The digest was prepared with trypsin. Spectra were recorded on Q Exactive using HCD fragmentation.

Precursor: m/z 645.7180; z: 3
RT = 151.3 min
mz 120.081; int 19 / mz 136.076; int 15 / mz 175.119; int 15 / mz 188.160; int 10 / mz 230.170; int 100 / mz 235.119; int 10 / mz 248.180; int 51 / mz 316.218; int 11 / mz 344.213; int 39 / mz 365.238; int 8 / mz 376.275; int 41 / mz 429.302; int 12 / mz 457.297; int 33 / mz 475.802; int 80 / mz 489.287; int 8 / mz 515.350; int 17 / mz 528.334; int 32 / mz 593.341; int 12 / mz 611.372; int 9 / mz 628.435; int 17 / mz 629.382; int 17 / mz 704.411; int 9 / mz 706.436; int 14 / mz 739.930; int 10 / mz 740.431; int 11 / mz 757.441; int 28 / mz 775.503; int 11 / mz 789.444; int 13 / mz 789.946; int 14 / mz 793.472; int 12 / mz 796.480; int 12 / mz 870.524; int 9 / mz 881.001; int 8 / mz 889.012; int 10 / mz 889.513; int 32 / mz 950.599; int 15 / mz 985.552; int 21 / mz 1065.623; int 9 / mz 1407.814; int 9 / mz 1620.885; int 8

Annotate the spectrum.
mz,ion
376.28,y1
950.60,y6
475.80,y6(2+)
1065.62,y7
1407.81,y10
704.41,y10(2+)
739.93,y11(2+)
344.21,b1
457.30,b2
528.33,b3
629.38,b4
757.44,b5
870.52,b6
985.55,b7
515.35,y2-NH3
628.44,y3-NH3
775.50,y4-NH3
611.37,b4-H2O
316.22,a1
429.30,a2
120.08,F immonium
230.17,tag ion
740.43,y11(2+)+i

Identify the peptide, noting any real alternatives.
(tmt)-NLATQLDSAFIRK(tmt) (99%)

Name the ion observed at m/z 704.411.
At m/z 704.411 the ion is y10(2+), which denotes the last 10 residues (TQLDSAFIRK), charge 2+.

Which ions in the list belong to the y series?
y1, y6, y7, y10 and y11.

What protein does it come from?
Aldehyde dehydrogenase family 3 member B1 (ALDH3B1, P43353), residues 90 to 102.